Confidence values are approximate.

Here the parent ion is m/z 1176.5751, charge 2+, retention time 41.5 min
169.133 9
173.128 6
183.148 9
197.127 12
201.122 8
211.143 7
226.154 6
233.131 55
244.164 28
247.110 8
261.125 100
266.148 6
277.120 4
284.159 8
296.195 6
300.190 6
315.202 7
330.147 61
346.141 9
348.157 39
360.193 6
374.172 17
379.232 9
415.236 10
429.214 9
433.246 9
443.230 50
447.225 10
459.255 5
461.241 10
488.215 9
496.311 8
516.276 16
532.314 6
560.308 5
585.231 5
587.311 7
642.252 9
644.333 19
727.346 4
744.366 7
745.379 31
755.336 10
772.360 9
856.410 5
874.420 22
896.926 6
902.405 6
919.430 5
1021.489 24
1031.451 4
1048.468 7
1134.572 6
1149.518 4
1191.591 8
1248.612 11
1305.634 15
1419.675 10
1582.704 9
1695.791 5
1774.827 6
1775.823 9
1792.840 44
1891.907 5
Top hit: M(ox)LSIVPLM(diox)NGGGLFETGAGGSAPK
Certainty: very likely
Elemental formula: C101H166N26O34S2 | Theoretical neutral mass: 2351.1501 Da | Intensity explained: 83% | Bonds covered: 20 of 23 | Taxon: Flavobacterium johnsoniae | Neutral mass: 2351.136 Da
Fragment annotation: y2 = 244.164; y3 = 315.202; y5 = 459.255; y6 = 516.276; y7 = 587.311; y8 = 644.333; y9 = 745.379; y10 = 874.420; y11 = 1021.489; y12 = 1134.572; y13 = 1191.591; y14 = 1248.612; y15 = 1305.634; y16 = 1419.675; y17 = 1582.704; y18 = 1695.791; y19 = 1792.840; y19^2 = 896.926; y20 = 1891.907; b2 = 261.125; b3 = 348.157; b4 = 461.241; b5 = 560.308; y2-18 = 226.154; y10-18 = 856.410; y19-18 = 1774.827; y19-17 = 1775.823; b2-64 = 197.127; b3-64 = 284.159; b3-18 = 330.147; b4-18 = 443.230; b5-64 = 496.311; a2 = 233.131; a4 = 433.246; a5 = 532.314; int. LS-28 = 173.128; int. PL-28 = 183.148; int. LS = 201.122; int. PL = 211.143; int. LM(diox) = 277.120; int. SIV = 300.190; int. PLM(diox) = 374.172; int. PLM(diox)N = 488.215

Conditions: The sample material stems from Flavobacterium johnsoniae UW101. Recorded for this sample: strain: UW101; material: soluble fraction; extract: SDS-PAGE gel bands, trypsin digest. Enzymatic digestion was performed using trypsin. The spectra were recorded on Orbitrap Fusion Lumos.